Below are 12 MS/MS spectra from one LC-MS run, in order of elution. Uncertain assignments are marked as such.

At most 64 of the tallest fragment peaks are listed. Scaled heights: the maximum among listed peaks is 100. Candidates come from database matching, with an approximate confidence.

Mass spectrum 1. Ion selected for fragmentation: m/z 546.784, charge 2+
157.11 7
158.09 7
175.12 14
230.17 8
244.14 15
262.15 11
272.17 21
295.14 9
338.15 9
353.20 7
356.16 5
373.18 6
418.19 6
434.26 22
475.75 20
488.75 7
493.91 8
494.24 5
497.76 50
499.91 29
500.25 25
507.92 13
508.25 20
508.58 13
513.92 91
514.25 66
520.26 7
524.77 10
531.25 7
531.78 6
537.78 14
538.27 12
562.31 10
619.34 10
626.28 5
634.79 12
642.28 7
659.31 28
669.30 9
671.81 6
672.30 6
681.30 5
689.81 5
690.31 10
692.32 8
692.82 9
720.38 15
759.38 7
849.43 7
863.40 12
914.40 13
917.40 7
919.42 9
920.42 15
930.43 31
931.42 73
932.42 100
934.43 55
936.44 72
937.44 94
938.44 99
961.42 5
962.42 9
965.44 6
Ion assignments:
ion	m/z
y1	175.12
y2	244.14
y3	373.18
y5	531.25
y6	659.31
b1	434.26
b2	562.31
b3	619.34
b4	720.38
b5	849.43
y1-H2O	157.11
y1-NH3	158.09
y3-NH3	356.16
y6-NH3	642.28
precursor-H2O++	537.78
precursor-NH3++	538.27
Sequences that fit:
1) (+304.21)-EQGTES(-18.01)R - 0.40
2) none of these - 0.60

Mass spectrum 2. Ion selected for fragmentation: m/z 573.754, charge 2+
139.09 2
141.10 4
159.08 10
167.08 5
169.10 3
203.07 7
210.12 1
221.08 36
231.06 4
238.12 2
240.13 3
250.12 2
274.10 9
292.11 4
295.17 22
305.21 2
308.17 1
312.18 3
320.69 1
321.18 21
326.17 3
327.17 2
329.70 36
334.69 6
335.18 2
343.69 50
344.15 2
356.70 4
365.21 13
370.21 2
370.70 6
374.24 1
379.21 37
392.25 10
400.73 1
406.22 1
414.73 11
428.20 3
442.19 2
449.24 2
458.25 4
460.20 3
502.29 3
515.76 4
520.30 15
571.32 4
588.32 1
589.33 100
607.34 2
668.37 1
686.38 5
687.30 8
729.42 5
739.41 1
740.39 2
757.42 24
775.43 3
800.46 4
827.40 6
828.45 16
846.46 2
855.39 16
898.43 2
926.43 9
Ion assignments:
ion	m/z
y2	221.08
y3	292.11
y5	460.20
b1	392.25
b2	520.30
b3	687.30
b5	855.39
b6	926.43
y2-H2O	203.07
y3-H2O	274.10
y5-H2O	442.19
b2-H2O	502.29
b3-H3PO4	589.33
b4-H3PO4	686.38
b5-H3PO4	757.42
b6-H3PO4	828.45
a5	827.40
a6	898.43
PA-CO internal	141.10
AS internal	159.08
PA internal	169.10
PAA internal	240.13
PAAS internal	327.17
cleaved tag	305.21
Sequences that fit:
1) (+304.21)-SQS(+79.97)PAASD - 0.99
Modified residues: a TMTpro tag on the N-terminus and phosphorylation on S3

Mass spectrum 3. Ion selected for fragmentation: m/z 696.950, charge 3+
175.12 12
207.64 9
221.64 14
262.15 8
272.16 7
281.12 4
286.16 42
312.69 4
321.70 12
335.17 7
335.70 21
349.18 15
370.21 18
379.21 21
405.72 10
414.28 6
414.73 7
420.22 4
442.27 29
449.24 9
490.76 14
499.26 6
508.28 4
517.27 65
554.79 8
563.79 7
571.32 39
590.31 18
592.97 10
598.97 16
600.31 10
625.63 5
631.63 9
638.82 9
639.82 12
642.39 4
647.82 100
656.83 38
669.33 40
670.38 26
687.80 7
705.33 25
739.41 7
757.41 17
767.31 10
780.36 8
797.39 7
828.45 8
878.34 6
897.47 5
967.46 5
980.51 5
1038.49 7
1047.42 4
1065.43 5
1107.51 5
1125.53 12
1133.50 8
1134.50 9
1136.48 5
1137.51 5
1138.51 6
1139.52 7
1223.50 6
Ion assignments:
ion	m/z
y1	175.12
y2	262.15
y3	349.18
y4	420.22
y5	517.27
b1	442.27
b1++	221.64
b2	571.32
b2++	286.16
b3	670.38
b3++	335.70
b4	757.41
b4++	379.21
b5	828.45
b5++	414.73
y5-H2O	499.26
y6-H3PO4	600.31
y7-H3PO4	767.31
b4-H2O	739.41
b4-H2O++	370.21
b5-H2O++	405.72
b6-H3PO4	897.47
b6-H3PO4++	449.24
b8-H3PO4++	563.79
a1	414.28
a3	642.39
Sequences that fit:
1) (+304.21)-HEVSAS(+79.97)TQS(+79.97)T(+79.97)PASSR - 0.90
Modified residues: a TMTpro tag on the N-terminus, phosphorylation on S6, phosphorylation on S9 and phosphorylation on T10

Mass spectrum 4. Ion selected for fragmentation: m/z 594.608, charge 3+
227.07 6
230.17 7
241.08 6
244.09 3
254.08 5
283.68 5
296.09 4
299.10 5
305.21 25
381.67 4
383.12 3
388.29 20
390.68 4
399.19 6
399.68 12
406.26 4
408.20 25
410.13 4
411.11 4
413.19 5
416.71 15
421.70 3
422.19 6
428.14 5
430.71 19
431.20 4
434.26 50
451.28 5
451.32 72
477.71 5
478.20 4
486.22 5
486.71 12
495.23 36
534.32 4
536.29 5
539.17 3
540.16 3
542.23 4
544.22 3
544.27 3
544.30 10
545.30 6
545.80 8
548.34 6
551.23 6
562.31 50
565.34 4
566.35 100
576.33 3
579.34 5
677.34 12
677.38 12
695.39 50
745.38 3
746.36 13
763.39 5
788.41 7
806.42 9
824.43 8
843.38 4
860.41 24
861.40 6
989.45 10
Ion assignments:
ion	m/z
y1	451.32
y2	566.35
y2++	283.68
y3	695.39
y4	824.43
b1	434.26
b2	562.31
b3	677.34
y2-H2O	548.34
y3-H2O	677.38
y4-H2O	806.42
b2-H2O	544.30
b4-H3PO4	746.36
b5-H3PO4	860.41
b6-H3PO4	989.45
a1	406.26
a2	534.32
QN(+0.98) internal	244.09
cleaved tag	305.21
Sequences that fit:
1) (+304.21)-EQN(+0.98)S(+79.97)NEEDK(+304.21) - 0.90
Modified residues: a TMTpro tag on the N-terminus, deamidation on N3, phosphorylation on S4 and a TMTpro tag on K9

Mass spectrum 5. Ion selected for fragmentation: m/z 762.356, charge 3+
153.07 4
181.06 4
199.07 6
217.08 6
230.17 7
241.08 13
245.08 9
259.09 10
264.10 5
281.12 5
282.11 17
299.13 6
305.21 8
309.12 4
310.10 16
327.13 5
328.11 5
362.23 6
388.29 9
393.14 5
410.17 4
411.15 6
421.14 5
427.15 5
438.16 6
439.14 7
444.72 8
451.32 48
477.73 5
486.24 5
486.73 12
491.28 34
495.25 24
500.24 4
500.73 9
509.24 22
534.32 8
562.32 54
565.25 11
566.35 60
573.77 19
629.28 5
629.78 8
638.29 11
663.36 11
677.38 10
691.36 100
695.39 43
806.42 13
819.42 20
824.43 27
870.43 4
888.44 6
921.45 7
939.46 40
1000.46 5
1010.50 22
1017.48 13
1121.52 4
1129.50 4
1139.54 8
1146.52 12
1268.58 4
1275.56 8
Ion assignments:
ion	m/z
y1	451.32
y2	566.35
y3	695.39
y4	824.43
y5	939.46
y6	1010.50
y7	1139.54
y8	1268.58
b1	362.23
b2	491.28
b3	562.32
b4	691.36
b5	819.42
b6	888.44
b7	1017.48
b8	1146.52
b9	1275.56
y3-H2O	677.38
y4-H2O	806.42
y5-H2O	921.45
y7-H2O	1121.52
b6-H2O	870.43
b7-NH3	1000.46
b8-NH3	1129.50
a3	534.32
a4	663.36
S(-18.01)E-H2O internal	181.06
S(-18.01)E internal	199.07
DE-CO internal	217.08
EE-H2O internal	241.08
DE internal	245.08
EE internal	259.09
EQS(-18.01)-H2O internal	309.12
S(-18.01)EE-H2O internal	310.10
EQS(-18.01) internal	327.13
S(-18.01)EE internal	328.11
cleaved tag	305.21
Sequences that fit:
1) (+304.21)-GEAEQS(-18.01)EEEADEEDK(+304.21) - 0.90
Modified residues: a TMTpro tag on the N-terminus, dehydration on S6 and a TMTpro tag on K15

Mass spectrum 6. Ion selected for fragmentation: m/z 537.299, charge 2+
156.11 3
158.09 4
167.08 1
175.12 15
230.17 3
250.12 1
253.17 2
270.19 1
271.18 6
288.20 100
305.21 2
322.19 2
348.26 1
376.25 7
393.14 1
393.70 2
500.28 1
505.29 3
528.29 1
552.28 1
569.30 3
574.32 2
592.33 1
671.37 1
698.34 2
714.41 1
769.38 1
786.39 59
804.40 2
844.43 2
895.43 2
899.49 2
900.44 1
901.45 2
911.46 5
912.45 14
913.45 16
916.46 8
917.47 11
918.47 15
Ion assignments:
ion	m/z
y1	175.12
y2	288.20
y4	500.28
y5	569.30
y6	698.34
b1	376.25
b2	505.29
b3	574.32
b4	671.37
b5	786.39
y1-NH3	158.09
y2-H2O	270.19
y2-NH3	271.18
y5-NH3	552.28
a1	348.26
precursor-H2O++	528.29
S(-18.01)P internal	167.08
cleaved tag	305.21
Sequences that fit:
1) (+304.21)-AES(-18.01)PDLR - 0.85
2) none of these - 0.15
Modified residues: a TMTpro tag on the N-terminus and dehydration on S3

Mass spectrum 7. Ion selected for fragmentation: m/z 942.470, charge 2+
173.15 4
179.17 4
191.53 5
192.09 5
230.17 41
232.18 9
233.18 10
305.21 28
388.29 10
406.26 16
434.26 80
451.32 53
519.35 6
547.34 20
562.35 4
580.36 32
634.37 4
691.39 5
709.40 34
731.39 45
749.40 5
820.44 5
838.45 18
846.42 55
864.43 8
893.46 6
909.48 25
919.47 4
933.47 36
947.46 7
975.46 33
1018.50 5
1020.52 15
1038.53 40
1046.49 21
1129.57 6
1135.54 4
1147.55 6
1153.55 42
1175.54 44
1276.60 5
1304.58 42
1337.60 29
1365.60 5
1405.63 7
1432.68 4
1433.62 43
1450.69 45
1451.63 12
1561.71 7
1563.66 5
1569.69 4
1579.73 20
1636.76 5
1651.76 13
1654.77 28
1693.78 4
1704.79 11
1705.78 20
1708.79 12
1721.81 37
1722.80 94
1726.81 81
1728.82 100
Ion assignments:
ion	m/z
y1	451.32
y2	580.36
y3	709.40
y4	838.45
y5	909.48
y6	1038.53
y7	1153.55
y9	1337.60
y10	1450.69
b1	434.26
b2	547.34
b4	731.39
b5	846.42
b6	975.46
b7	1046.49
b8	1175.54
b9	1304.58
b10	1433.62
y2-H2O	562.35
y3-H2O	691.39
y4-H2O	820.44
y6-H2O	1020.52
y7-H2O	1135.54
y10-H2O	1432.68
a1	406.26
a2	519.35
a6	947.46
a7	1018.50
a8	1147.55
a10	1405.63
precursor-H2O++	933.47
cleaved tag	305.21
Sequences that fit:
1) (+304.21)-EIS(-18.01)DDEAEEEK(+304.21) - 0.35
2) (+304.21)-EISDD(-18.01)EAEEEK(+304.21) - 0.30
3) (+304.21)-EISD(-18.01)DEAEEEK(+304.21) - 0.25
Too few site-determining ions to place the modification firmly.

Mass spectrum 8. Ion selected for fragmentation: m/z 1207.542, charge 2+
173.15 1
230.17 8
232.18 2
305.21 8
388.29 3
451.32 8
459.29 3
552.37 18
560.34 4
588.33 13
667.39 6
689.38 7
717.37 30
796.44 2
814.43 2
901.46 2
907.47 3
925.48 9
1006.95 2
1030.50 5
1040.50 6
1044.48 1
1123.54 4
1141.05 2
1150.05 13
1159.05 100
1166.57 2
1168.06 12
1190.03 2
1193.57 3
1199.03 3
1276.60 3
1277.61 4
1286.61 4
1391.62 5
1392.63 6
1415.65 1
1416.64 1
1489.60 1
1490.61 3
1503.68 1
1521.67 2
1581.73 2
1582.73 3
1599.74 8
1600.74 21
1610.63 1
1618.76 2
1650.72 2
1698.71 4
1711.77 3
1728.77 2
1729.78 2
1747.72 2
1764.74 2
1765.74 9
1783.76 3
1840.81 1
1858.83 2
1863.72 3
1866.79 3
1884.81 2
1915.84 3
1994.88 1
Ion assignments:
ion	m/z
y1	451.32
y2	552.37
y3	667.39
y4	796.44
y5	925.48
y6	1040.50
b2	459.29
b3	588.33
b4	717.37
b5	814.43
b6	901.46
b7	1030.50
b8	1193.57
b10	1489.60
y5-H2O	907.47
y7-H3PO4	1123.54
y8-H3PO4	1286.61
y9-H3PO4	1415.65
y11-H3PO4	1599.74
y12-H3PO4	1728.77
b9-H3PO4	1276.60
b10-H3PO4	1391.62
b13-H3PO4	1764.74
a3	560.34
a4	689.38
precursor-NH3++	1199.03
cleaved tag	305.21
b9-H3PO4 isotope	1277.61
b10-H3PO4 isotope	1392.63
y9-H3PO4 isotope	1416.64
y12-H3PO4 isotope	1729.78
Sequences that fit:
1) (+304.21)-PGEEPSEYT(+79.97)DEEDTK(+304.21) - 0.99
Modified residues: a TMTpro tag on the N-terminus, phosphorylation on T9 and a TMTpro tag on K15

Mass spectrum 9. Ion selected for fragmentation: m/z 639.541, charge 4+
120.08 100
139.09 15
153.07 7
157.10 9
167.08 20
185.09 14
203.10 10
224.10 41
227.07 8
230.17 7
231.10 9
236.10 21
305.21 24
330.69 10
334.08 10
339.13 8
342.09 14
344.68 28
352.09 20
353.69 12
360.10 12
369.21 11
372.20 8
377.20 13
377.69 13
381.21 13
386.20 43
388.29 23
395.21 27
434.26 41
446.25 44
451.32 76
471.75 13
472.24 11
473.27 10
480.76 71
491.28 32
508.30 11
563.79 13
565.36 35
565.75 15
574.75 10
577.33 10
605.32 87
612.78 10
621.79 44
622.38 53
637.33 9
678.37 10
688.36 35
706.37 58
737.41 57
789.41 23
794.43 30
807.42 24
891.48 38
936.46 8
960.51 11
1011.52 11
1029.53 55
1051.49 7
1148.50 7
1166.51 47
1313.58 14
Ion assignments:
ion	m/z
y1	451.32
y2	565.36
y3	622.38
y4	737.41
y4++	369.21
y5	794.43
y6	891.48
y6++	446.25
y9++	621.79
b1	434.26
b2	491.28
b3	605.32
b4	706.37
b5	807.42
b6	936.46
b7	1051.49
b8	1166.51
b9	1313.58
y7-H2O	960.51
y7-H2O++	480.76
y9-H2O++	612.78
b2-H2O	473.27
b4-H2O	688.36
b5-H2O	789.41
b8-H2O	1148.50
a3	577.33
a4	678.37
SP-CO internal	157.10
SP-H2O internal	167.08
SP internal	185.09
TT internal	203.10
TE internal	231.10
PS(+79.97)S-H2O internal	334.08
EDD-H2O internal	342.09
PS(+79.97)S internal	352.09
EDD internal	360.10
immonium F	120.08
cleaved tag	305.21
Sequences that fit:
1) (+304.21)-EGNTTEDDFPS(+79.97)SPGN(+0.98)GNK(+304.21) - 0.90
Modified residues: a TMTpro tag on the N-terminus, phosphorylation on S11, deamidation on N15 and a TMTpro tag on K18

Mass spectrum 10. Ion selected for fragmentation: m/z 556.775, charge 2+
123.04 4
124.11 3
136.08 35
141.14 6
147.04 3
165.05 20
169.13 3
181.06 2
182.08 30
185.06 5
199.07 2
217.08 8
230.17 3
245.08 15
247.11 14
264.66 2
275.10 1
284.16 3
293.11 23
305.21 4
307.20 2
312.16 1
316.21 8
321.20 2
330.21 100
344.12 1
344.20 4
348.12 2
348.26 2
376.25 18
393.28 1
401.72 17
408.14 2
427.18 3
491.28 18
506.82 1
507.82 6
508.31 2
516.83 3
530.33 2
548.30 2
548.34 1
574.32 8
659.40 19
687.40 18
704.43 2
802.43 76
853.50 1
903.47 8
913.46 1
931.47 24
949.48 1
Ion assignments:
ion	m/z
y1	182.08
b1	376.25
b2	491.28
b3	574.32
b4	687.40
b5	802.43
b6	931.47
y2-H2O	293.11
y3-H2O	408.14
b6-H2O	913.46
a1	348.26
a4	659.40
a6	903.47
DT(-18.01)-H2O internal	181.06
DT(-18.01) internal	199.07
DE-CO internal	217.08
DE internal	245.08
DT(-18.01)L internal	312.16
DT(-18.01)LD internal	427.18
immonium Y	136.08
cleaved tag	305.21
Sequences that fit:
1) (+304.21)-ADT(-18.01)LDEY - 0.90
Modified residues: a TMTpro tag on the N-terminus and dehydration on T3

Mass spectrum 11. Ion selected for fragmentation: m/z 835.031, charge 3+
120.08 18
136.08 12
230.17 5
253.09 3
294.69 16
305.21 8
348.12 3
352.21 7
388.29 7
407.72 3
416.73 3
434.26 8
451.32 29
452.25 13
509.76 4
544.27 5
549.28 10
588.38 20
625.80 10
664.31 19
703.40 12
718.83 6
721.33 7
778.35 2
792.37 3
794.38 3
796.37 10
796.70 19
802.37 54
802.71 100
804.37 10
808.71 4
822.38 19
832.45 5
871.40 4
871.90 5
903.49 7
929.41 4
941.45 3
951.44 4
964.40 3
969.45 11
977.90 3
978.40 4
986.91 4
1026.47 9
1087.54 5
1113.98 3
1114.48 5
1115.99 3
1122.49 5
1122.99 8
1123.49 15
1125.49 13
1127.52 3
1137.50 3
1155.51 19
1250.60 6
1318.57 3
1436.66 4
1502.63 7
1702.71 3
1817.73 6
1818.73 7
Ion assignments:
ion	m/z
y1	451.32
y2	588.38
y2++	294.69
y3	703.40
y3++	352.21
y4	832.45
y4++	416.73
y5	903.49
y5++	452.25
y6++	509.76
y14++	977.90
b1	434.26
b2	549.28
b3	664.31
b4	721.33
b5	822.38
b6	969.45
b7	1026.47
b8	1155.51
b9	1318.57
y4-H2O++	407.72
y7-H3PO4	1087.54
y7-H3PO4++	544.27
y8-H3PO4	1250.60
y8-H3PO4++	625.80
y10-H3PO4	1436.66
y10-H3PO4++	718.83
y11-H3PO4++	792.37
y13-H3PO4++	871.40
b5-H2O	804.37
b6-H2O	951.44
b8-H2O	1137.50
b11-H3PO4	1502.63
b13-H3PO4	1702.71
b14-H3PO4	1817.73
a5	794.38
a6	941.45
a8	1127.52
precursor-H3PO4+++	802.37
DH internal	253.09
immonium F	120.08
immonium Y	136.08
cleaved tag	305.21
precursor-H3PO4+++ isotope	802.71
y13-H3PO4++ isotope	871.90
y14++ isotope	978.40
b14-H3PO4 isotope	1818.73
Sequences that fit:
1) (+304.21)-EDDGTFGEYS(+79.97)DAEDHK(+304.21) - 0.99
Modified residues: a TMTpro tag on the N-terminus, phosphorylation on S10 and a TMTpro tag on K16

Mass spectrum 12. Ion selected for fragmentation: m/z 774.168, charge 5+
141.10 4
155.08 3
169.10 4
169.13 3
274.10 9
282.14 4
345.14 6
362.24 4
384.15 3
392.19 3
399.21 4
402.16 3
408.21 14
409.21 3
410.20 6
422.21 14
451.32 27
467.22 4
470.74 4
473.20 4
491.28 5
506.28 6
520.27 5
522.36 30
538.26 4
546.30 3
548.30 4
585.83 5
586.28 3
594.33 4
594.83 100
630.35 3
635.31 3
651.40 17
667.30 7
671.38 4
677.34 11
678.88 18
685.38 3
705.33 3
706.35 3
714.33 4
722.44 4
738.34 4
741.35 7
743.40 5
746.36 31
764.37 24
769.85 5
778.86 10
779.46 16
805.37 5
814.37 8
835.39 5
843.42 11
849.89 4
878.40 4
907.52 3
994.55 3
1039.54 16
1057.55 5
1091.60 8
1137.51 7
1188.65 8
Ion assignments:
ion	m/z
y1	451.32
y2	522.36
y3	651.40
y4	722.44
y5	779.46
y6	907.52
y7	994.55
y8	1091.60
y8++	546.30
y9	1188.65
y9++	594.83
y10++	630.35
y11++	678.88
y12++	743.40
b1	362.24
b2	491.28
b3	548.30
b4	677.34
b5	764.37
b8	1057.55
y9-H2O++	585.83
b5-H2O	746.36
b6-H2O	843.42
b8-H2O	1039.54
PA-CO internal	141.10
PA internal	169.10
GES internal	274.10
SPP internal	282.14
ATGD internal	345.14
PPVN(+0.98) internal	409.21
PPSQ internal	410.20
PPSQG internal	467.22
PPSQGA internal	538.26
Sequences that fit:
1) (+304.21)-GEGESPPVN(+0.98)GT(+79.97)DEAAGATGDAIEPAPPSQGAEAK(+304.21) - 0.90
Modified residues: a TMTpro tag on the N-terminus, deamidation on N9, phosphorylation on T11 and a TMTpro tag on K34

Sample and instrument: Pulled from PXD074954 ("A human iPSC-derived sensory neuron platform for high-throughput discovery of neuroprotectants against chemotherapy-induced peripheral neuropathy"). Organism of origin: Homo sapiens. Sample details: run type: fraction series; extract: Fe-NTA phosphopeptide enrichment; fraction: 17. Enzymatic digestion was performed using trypsin. Measured on Orbitrap Ascend (HCD).